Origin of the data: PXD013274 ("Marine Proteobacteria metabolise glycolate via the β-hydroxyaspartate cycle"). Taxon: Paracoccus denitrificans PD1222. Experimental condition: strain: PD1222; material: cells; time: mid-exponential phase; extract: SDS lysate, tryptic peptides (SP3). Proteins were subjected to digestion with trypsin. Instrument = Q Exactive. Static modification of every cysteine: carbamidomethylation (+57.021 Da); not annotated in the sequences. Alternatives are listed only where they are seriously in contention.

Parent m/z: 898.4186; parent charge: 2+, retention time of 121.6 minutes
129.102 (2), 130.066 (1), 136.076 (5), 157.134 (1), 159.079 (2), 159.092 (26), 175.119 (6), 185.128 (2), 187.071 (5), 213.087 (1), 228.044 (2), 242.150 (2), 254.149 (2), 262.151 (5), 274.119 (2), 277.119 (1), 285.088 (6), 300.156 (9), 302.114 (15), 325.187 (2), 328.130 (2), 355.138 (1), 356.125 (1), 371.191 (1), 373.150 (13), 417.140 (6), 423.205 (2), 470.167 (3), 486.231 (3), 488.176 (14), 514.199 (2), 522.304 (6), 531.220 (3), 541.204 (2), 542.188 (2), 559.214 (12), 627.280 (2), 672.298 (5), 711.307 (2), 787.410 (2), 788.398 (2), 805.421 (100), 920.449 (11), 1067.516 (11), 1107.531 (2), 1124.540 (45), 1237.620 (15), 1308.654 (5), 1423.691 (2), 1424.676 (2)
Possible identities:
- ADWDALGFDPGEFLSR: 0.99
Chemical formula: C82H114N20O26
Error: +0.7 ppm
Bond coverage: 11 of 15
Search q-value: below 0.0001
Measured neutral mass: 1794.823 Da
Fragment ions:
157.134  int(AL-CO)
159.079  a2
159.092  immonium W
175.119  y1
185.128  int(AL)
187.071  b2
213.087  int(DP)
242.150  int(ALG)
262.151  y2
274.119  int(DW-CO)
277.119  int(EF)
300.156  int(DAL)
302.114  int(DW)
355.138  b3-H2O
373.150  b3
417.140  int(DWD)
470.167  b4-H2O
488.176  b4
522.304  y4
531.220  a5
541.204  b5-H2O
559.214  b5
672.298  b6
711.307  b7-H2O
787.410  y7-H2O
788.398  y7-NH3
805.421  y7
920.449  y8
1067.516  y9
1124.540  y10
1237.620  y11
1308.654  y12
1423.691  y13